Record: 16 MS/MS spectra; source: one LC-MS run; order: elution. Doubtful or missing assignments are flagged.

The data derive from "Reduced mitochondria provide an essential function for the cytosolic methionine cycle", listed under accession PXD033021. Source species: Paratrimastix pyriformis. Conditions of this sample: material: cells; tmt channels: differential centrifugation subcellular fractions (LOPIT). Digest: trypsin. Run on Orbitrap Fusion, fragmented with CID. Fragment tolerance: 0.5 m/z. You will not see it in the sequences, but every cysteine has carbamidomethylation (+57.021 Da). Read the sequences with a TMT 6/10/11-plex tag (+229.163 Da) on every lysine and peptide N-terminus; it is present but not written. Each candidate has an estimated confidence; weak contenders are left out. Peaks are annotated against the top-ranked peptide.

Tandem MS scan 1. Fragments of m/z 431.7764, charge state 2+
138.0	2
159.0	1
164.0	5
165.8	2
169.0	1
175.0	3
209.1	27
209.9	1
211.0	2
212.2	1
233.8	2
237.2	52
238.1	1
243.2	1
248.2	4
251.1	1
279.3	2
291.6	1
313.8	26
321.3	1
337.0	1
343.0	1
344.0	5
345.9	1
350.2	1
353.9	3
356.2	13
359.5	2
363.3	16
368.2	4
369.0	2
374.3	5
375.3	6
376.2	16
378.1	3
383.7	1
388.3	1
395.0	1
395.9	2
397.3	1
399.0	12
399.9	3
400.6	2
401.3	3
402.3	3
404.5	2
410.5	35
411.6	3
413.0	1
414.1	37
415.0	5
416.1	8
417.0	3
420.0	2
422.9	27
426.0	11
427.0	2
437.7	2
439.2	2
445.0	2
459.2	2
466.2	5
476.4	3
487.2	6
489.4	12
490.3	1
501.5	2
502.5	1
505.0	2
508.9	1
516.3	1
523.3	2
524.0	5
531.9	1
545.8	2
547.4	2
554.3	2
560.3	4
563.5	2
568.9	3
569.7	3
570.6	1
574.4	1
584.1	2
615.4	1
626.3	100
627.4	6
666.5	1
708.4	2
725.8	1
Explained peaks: no ion series assigned
Top candidate: no peptide assigned

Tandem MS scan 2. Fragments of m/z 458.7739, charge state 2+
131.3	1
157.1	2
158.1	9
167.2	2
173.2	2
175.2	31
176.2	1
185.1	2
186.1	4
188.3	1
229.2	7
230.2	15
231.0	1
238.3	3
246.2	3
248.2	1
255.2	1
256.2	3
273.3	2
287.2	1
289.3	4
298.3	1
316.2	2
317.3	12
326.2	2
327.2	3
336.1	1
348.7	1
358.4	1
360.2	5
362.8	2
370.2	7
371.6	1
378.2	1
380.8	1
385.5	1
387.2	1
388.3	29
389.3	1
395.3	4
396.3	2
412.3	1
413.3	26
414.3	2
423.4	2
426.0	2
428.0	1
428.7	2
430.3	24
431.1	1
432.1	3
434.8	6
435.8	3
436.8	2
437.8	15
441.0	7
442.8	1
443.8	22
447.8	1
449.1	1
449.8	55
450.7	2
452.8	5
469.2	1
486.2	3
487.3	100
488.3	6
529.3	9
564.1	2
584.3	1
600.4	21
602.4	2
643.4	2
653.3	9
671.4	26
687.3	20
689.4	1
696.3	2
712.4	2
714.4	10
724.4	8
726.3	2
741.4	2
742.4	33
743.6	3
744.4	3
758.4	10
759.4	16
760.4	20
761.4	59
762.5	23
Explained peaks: 175.2 is y1, 246.2 is y2, 430.3 is y4, 529.3 is y5, 600.4 is y6, 317.3 is b1, 388.3 is b2, 487.3 is b3, 671.4 is b5, 742.4 is b6, 158.1 is y1-NH3, 229.2 is y2-NH3, 413.3 is y4-NH3, 370.2 is b2-H2O, 653.3 is b5-H2O, 724.4 is b6-H2O, 289.3 is a1, 360.2 is a2, 643.4 is a5, 449.8 is p-H2O^2, 389.3 is b2+i, 414.3 is y4-NH3+i, 431.1 is y4+i, 488.3 is b3+i, 743.6 is b6+i
Top candidate: SAVPSAR [0.85]
Mods: only the fixed ones; Cleavages seen: 5 of 6

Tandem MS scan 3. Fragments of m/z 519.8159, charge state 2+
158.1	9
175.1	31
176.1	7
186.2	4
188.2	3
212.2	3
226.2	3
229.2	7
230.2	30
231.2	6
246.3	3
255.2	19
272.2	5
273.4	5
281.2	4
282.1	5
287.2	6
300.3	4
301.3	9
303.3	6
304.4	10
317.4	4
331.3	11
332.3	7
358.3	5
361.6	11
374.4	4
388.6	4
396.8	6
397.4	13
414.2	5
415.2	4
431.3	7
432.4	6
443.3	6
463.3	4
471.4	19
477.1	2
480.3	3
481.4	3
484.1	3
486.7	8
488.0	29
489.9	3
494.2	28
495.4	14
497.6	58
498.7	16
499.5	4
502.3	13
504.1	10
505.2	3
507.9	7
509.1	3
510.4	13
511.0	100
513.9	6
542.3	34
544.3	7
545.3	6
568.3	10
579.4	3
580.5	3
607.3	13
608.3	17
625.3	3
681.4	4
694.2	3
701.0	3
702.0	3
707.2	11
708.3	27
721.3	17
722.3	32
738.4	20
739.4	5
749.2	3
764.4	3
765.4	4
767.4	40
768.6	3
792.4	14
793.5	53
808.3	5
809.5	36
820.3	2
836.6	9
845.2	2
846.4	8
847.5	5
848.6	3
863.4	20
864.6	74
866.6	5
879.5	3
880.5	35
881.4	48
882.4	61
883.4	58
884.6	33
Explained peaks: 175.1 is y1, 272.2 is y2, 497.6 is y4, 568.3 is y5, 681.4 is y6, 738.4 is y7, 301.3 is b1, 358.3 is b2, 471.4 is b3, 542.3 is b4, 767.4 is b6, 864.6 is b7, 158.1 is y1-NH3, 255.2 is y2-NH3, 721.3 is y7-NH3, 443.3 is a3, 836.6 is a7, 511.0 is p-H2O^2, 498.7 is y4+i, 739.4 is y7+i
Top candidate: AGLAPQPR [0.75]

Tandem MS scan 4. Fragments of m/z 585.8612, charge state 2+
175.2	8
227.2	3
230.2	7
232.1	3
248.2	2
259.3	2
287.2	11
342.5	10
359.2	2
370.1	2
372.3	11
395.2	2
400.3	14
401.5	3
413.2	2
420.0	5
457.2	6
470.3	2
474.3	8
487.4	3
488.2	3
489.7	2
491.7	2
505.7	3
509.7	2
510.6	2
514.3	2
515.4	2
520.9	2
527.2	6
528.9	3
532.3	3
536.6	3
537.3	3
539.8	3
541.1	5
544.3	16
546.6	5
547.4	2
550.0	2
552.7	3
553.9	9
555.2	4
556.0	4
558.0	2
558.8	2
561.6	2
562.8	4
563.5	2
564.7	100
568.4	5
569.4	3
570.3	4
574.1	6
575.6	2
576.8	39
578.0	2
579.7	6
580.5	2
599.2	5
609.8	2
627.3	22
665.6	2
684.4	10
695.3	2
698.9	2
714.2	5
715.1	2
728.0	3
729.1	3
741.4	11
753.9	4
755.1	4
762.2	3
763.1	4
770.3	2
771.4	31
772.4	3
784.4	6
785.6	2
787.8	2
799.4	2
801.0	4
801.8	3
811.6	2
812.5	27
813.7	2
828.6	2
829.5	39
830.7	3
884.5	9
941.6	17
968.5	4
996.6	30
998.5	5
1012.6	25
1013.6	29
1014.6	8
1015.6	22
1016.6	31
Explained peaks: 175.2 is y1, 544.3 is y5, 771.4 is y8, 884.5 is y9, 287.2 is b1, 400.3 is b2, 457.2 is b3, 627.3 is b5, 811.6 is b7, 996.6 is b9, 413.2 is y4-H2O, 372.3 is a2, 576.8 is p-H2O^2, 772.4 is y8+i
Top candidate: GLGVALANAR [0.70]

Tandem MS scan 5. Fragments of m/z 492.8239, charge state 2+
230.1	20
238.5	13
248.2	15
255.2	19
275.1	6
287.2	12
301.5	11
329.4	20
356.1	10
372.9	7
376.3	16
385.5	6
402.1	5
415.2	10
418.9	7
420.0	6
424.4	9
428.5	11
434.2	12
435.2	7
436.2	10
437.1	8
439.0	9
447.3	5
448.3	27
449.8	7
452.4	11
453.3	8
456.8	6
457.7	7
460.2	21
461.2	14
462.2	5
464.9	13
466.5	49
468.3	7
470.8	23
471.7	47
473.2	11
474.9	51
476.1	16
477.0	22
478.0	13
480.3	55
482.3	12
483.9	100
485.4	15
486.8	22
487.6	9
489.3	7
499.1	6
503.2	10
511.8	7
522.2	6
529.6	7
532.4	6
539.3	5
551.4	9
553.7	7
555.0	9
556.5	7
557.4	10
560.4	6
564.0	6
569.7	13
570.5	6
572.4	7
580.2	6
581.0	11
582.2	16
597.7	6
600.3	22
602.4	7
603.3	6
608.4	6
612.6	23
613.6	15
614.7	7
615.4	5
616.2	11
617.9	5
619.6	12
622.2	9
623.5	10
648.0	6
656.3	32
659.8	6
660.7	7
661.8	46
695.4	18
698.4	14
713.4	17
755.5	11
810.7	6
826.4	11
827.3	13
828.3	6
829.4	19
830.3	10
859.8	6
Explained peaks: 557.4 is y5, 656.3 is y6, 600.3 is b4, 713.4 is b5, 468.3 is y4-H2O, 539.3 is y5-H2O, 695.4 is b5-H2O, 483.9 is p-H2O^2
Top candidate: VVATLPR [0.75]

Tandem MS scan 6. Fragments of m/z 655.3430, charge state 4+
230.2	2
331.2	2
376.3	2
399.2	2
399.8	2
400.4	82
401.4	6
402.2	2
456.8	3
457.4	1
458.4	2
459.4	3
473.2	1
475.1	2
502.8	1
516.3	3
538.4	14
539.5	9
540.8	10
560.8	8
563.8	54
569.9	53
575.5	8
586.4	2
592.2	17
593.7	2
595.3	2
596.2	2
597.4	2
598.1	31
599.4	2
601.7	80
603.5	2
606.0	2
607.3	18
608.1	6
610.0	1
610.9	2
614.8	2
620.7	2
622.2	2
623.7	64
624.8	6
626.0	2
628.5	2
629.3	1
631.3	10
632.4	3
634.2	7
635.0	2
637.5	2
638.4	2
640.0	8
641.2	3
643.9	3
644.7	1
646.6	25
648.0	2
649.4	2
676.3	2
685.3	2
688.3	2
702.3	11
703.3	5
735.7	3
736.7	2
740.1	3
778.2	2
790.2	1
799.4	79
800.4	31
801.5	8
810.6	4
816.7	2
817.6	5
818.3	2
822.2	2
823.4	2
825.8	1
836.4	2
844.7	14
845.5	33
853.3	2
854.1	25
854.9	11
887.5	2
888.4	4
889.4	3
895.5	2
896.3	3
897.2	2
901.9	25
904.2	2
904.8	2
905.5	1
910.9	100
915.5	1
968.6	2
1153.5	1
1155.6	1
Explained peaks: 516.3 is y4, 631.3 is y5, 702.3 is y6, 799.4 is y7, 400.4 is y7^2, 456.8 is y8^2, 575.5 is b8^2, 623.7 is b9^2, 810.6 is b12^2, 540.8 is b12^3, 854.1 is b13^2, 569.9 is b13^3, 910.9 is b14^2, 607.3 is b14^3, 685.3 is y6-NH3, 895.5 is y8-NH3, 901.9 is b14-NH3^2 or b14-H2O^2, 632.4 is y5+i, 703.3 is y6+i, 800.4 is y7+i
Top candidate: HLQAVHPHPEEDSLPADDIIR [0.95]
Mods: only the fixed ones; Cleavages seen: 8 of 20

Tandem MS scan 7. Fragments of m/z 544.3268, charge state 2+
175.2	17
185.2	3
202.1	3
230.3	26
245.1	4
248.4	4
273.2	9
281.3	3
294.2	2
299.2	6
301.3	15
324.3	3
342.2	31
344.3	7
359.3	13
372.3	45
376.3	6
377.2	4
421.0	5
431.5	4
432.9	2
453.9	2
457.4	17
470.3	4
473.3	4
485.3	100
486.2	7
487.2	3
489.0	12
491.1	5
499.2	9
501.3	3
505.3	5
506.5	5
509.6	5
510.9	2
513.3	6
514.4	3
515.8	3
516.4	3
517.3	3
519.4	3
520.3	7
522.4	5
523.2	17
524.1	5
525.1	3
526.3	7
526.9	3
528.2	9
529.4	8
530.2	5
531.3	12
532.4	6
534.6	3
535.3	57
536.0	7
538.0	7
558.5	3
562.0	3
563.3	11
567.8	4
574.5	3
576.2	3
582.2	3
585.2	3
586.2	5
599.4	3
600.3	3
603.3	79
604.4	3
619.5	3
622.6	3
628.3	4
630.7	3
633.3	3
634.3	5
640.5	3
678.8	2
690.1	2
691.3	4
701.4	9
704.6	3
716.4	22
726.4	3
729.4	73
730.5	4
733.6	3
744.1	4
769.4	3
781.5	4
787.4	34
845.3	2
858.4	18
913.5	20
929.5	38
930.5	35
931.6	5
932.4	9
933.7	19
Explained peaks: 175.2 is y1, 359.3 is y3, 603.3 is y5, 716.4 is y6, 787.4 is y7, 301.3 is b1, 372.3 is b2, 485.3 is b3, 729.4 is b5, 913.5 is b7, 342.2 is y3-NH3, 273.2 is a1, 344.3 is a2, 457.4 is a3, 535.3 is p-H2O^2, 486.2 is b3+i, 604.4 is y5+i, 730.5 is b5+i
Top candidate: AAIPFPSR [0.85]
Mods: only the fixed ones; Cleavages seen: 5 of 7

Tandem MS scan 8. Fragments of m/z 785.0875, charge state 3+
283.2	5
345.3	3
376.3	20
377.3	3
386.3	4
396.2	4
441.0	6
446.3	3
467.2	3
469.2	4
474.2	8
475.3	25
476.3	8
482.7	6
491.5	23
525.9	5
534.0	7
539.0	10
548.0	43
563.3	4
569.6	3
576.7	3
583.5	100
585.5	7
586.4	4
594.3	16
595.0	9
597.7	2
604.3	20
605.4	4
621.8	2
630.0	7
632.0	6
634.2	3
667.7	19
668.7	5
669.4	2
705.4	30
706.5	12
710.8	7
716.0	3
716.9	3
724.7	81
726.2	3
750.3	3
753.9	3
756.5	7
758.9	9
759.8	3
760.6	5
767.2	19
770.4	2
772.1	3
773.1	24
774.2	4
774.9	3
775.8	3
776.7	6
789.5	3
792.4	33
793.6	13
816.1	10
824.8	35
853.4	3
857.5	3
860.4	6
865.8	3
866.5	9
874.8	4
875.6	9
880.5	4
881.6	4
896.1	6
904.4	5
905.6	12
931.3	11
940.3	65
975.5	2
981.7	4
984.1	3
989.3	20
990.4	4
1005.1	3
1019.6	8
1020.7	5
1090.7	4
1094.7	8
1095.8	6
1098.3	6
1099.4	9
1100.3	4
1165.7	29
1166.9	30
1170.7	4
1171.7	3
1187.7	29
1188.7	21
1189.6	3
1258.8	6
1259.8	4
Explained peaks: 563.3 is y4, 705.4 is y6, 904.4 is y8, 940.3 is y17^2, 1005.1 is y18^2, 345.3 is b1, 474.2 is b2, 824.8 is b13^2, 816.1 is b13-H2O^2, 446.3 is a2, 706.5 is y6+i
Top candidate: DEPRPELQAALQAAAPQYR [0.80]

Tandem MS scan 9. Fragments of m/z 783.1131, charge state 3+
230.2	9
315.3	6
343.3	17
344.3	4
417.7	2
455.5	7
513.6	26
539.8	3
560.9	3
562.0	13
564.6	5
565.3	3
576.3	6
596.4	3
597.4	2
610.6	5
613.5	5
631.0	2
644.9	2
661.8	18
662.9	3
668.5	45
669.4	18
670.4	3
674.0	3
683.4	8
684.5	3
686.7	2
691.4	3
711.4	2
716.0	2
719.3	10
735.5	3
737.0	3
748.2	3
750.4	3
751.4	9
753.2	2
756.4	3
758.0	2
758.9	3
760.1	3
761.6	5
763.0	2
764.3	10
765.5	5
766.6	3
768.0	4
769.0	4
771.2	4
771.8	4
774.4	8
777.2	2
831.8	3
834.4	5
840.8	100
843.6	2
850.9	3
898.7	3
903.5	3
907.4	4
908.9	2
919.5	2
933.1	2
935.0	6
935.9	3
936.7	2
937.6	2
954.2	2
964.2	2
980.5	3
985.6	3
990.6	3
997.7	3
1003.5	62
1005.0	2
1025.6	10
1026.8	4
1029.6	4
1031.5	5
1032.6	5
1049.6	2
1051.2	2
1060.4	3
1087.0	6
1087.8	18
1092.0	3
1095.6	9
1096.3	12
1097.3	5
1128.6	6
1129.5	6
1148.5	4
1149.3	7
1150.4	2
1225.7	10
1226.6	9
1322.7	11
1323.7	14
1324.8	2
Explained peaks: 1031.5 is y9, 1128.6 is y10, 1225.7 is y11, 613.5 is y11^2, 1322.7 is y12, 661.8 is y12^2, 840.8 is y13^2, 1003.5 is y16^2, 343.3 is b1, 668.5 is b4, 1025.6 is b5, 513.6 is b5^2, 562.0 is b6^2, 758.0 is b10^2, 964.2 is b14^2, 1029.6 is b15^2, 669.4 is b4+i, 1026.8 is b5+i
Top candidate: LPLDKPPPPTLGQNMDR [0.98]
Mods: only the fixed ones; Cleavages seen: 9 of 16

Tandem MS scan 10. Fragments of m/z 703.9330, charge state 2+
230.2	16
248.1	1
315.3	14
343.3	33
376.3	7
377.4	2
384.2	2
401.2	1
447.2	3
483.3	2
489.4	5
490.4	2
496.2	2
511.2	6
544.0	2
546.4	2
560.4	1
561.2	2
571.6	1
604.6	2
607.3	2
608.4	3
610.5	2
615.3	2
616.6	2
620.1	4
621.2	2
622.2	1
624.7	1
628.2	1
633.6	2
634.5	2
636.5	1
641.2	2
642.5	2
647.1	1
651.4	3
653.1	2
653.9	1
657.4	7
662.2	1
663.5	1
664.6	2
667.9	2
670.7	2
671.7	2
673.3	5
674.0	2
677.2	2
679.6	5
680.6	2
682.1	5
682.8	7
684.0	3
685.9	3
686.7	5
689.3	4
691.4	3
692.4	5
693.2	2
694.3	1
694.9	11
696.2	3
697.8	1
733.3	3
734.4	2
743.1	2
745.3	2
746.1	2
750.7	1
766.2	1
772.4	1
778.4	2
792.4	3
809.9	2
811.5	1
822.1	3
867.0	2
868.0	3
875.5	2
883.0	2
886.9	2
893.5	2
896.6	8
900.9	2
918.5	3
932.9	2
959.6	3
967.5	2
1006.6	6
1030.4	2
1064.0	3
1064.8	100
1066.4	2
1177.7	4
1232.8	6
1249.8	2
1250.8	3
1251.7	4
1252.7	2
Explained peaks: 896.6 is y8, 967.5 is y9, 1064.8 is y10, 343.3 is b1, 511.2 is b3, 608.4 is b4, 792.4 is b6, 893.5 is b7, 1006.6 is b8, 1232.8 is b10, 384.2 is y3-NH3, 875.5 is b7-H2O, 315.3 is a1, 694.9 is p-H2O^2
Top candidate: LPAPLATLPER [0.98]
Mods: only the fixed ones; Cleavages seen: 8 of 10

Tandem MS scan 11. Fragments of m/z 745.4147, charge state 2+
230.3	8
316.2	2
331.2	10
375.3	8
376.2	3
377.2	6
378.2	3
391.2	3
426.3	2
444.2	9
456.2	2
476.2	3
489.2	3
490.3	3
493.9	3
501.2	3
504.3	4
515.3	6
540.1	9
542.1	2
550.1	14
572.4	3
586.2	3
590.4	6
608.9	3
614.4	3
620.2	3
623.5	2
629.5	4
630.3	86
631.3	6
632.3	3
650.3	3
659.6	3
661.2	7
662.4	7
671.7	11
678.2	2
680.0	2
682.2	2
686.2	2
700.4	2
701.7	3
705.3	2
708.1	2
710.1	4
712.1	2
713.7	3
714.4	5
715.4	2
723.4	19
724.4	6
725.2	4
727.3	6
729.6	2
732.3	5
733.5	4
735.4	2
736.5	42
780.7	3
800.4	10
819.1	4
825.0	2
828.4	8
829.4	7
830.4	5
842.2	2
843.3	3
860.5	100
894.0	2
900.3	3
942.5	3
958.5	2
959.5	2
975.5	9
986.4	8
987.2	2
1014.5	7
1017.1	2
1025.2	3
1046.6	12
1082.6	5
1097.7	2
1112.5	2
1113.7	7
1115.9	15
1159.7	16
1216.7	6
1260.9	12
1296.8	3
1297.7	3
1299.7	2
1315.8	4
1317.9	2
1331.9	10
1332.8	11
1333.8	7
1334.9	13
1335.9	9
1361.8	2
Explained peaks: no ion series assigned
Top candidate: unidentified

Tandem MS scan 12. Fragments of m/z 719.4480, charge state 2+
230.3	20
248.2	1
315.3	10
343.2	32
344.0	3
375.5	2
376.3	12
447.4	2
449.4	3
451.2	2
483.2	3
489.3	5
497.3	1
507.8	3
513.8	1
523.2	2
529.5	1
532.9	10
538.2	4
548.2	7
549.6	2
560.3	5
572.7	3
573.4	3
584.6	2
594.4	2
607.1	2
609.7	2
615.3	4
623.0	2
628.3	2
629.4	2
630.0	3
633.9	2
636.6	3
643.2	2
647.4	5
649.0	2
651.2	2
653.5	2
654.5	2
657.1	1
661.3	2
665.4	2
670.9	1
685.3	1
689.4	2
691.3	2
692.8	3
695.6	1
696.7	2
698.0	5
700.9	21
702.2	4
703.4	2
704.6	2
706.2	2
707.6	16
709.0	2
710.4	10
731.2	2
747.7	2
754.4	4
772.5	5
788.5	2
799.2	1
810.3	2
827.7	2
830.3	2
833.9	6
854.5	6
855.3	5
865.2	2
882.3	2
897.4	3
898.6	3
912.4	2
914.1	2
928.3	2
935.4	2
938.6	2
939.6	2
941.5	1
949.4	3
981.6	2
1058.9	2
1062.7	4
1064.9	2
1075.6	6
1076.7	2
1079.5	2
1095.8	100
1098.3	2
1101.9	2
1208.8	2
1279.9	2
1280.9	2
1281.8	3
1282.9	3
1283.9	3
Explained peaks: 376.3 is y1, 489.3 is y2, 560.3 is y3, 707.6 is y4, 854.5 is y5, 1095.8 is y8, 343.2 is b1, 949.4 is b7, 1062.7 is b8, 315.3 is a1, 710.4 is p-H2O^2
Top candidate: IPGSFFALK [0.95]
Mods: only the fixed ones; Cleavages seen: 6 of 8

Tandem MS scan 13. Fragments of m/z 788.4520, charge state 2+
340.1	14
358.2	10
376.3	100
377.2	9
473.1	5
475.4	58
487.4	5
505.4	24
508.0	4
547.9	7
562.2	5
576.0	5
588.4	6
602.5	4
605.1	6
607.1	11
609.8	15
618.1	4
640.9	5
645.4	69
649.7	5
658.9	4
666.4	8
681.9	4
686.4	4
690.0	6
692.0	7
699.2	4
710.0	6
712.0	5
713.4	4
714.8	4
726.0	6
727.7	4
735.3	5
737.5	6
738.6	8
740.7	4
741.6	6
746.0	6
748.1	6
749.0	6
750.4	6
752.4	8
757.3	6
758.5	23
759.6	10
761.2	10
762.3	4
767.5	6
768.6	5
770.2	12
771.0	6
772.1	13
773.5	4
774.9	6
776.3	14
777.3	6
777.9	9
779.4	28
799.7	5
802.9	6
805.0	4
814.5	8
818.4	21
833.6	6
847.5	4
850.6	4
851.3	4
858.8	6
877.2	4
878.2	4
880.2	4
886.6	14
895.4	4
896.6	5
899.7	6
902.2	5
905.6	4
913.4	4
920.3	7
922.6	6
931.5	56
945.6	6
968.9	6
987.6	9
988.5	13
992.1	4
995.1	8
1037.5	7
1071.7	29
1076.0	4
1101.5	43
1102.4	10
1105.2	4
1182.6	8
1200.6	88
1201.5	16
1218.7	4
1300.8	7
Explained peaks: no ion series assigned
Top candidate: none found

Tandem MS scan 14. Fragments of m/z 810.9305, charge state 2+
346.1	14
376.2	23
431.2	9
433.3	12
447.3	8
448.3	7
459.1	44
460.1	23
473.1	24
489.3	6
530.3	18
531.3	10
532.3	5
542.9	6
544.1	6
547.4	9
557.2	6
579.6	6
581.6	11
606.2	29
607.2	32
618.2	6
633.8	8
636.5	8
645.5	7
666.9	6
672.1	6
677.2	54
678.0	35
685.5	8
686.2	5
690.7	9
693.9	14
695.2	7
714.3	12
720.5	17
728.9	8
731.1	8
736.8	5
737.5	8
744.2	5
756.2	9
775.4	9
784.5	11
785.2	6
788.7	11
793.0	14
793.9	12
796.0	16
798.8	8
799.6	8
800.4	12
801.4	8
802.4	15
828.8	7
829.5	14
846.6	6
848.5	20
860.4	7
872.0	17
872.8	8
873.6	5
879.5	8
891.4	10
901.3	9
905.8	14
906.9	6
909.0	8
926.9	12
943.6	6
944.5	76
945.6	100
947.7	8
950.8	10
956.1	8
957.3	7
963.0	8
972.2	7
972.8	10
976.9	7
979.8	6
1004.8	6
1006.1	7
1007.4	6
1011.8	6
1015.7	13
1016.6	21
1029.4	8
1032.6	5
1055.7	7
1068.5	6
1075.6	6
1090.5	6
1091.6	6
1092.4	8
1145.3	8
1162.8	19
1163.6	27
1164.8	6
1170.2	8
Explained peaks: no ion series assigned
Top candidate: not identified

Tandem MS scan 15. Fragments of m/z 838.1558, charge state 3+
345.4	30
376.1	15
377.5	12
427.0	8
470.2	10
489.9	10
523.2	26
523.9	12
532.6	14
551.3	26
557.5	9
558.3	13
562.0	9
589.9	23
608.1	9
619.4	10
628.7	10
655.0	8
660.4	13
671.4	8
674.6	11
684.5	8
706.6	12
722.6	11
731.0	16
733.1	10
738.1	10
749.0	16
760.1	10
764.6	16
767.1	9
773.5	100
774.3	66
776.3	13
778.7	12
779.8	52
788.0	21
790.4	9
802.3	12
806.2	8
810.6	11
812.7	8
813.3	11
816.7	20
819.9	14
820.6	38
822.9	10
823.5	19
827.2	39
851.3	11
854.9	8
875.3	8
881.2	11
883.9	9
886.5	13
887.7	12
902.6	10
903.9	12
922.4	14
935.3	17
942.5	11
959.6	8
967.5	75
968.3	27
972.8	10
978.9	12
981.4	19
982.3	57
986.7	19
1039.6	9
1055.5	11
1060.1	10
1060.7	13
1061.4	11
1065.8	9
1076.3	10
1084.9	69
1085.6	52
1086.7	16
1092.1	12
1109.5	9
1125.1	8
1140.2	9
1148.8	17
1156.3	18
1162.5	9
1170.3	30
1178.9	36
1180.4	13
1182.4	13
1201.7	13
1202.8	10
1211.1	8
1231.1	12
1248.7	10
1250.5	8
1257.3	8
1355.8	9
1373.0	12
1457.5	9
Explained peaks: 345.4 is y3, 557.5 is y5, 773.5 is y14^2, 655.0 is y18^3, 551.3 is b3, 967.5 is b7, 1248.7 is b10, 674.6 is b11^2, 731.0 is b12^2, 978.9 is b16^2, 1084.9 is b18^2
Top candidate: TGYPFGDPLAVLLLLRPDAVR [0.70]

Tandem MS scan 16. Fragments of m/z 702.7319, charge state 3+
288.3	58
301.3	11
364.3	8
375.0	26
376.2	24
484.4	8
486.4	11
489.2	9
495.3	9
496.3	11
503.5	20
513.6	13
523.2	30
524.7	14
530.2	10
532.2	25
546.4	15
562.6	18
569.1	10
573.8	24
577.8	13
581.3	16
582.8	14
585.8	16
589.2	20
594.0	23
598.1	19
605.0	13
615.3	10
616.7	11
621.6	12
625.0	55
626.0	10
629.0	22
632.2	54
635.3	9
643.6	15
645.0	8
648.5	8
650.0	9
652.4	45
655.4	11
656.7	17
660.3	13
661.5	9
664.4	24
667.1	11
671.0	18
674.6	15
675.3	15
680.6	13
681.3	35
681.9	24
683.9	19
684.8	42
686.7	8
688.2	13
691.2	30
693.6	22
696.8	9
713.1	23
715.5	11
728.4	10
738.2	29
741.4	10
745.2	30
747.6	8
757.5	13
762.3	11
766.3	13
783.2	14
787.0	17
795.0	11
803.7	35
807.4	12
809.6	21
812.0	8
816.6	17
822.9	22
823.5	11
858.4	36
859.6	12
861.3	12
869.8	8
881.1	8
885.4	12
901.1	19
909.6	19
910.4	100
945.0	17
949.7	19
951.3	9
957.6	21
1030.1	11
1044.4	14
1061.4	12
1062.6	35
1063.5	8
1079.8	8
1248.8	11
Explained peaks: 288.3 is y2, 375.0 is y3, 632.2 is y5, 745.2 is y6, 858.4 is y7, 1044.4 is y8, 1062.6 is b8, 625.0 is b9^2, 681.3 is b10^2, 738.2 is b11^2, 910.4 is b14^2, 364.3 is y6-H2O^2, 648.5 is a4, 696.8 is p-H2O^3, 859.6 is y7+i, 1063.5 is b8+i
Top candidate: YVALDSALWLLEQSLR [0.98]
Mods: only the fixed ones; Cleavages seen: 6 of 15